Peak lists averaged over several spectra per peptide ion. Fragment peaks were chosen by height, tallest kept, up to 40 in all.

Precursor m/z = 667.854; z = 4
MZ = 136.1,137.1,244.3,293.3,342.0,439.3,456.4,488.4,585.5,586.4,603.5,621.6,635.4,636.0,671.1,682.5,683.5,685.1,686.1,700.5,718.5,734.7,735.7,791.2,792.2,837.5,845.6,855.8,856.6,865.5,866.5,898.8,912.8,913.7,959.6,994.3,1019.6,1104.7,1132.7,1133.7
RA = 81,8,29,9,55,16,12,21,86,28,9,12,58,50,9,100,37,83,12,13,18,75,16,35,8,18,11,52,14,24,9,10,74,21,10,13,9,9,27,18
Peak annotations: 244.3 y2 +PK, 488.4 y4 +PF, 585.5 y5 +P, 293.3 y5++, 682.5 y6 +P, 342.0 y6++, 845.6 y7 +Y, 959.6 y8 +N, 718.5 b6, 865.5 b7 +F, 1019.6 b9 +PG, 1132.7 b10 +I, 635.4 b11++ +H, 685.1 b12++ +V, 734.7 b13++ +V, 791.2 b14++ +L, 855.8 b15++ +E, 912.8 b16++ +N, 994.3 b17++ +Y, 603.5 a5, 837.5 a7, 1104.7 a10, 700.5 y12++ or b6-H2O, 136.1 Imm-Y, 586.4 y5 M+1, 683.5 y6 M+1, 866.5 b7 M+1, 1133.7 b10 M+1
Peptide: RMLETSFPGIHVVLENYPPPFPK
Confidence: 99%
Mods: none; Calculated monoisotopic mass: 2667.3883 Da; Explained intensity: 84%; Order not fixed by the main ion series: R1-S6, P8-G9, P20-F21, P22-K23

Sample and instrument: The sample under study is from Zea mays. Precursor fragmentation: HCD. Expect fragment mass errors of up to 0.5 m/z.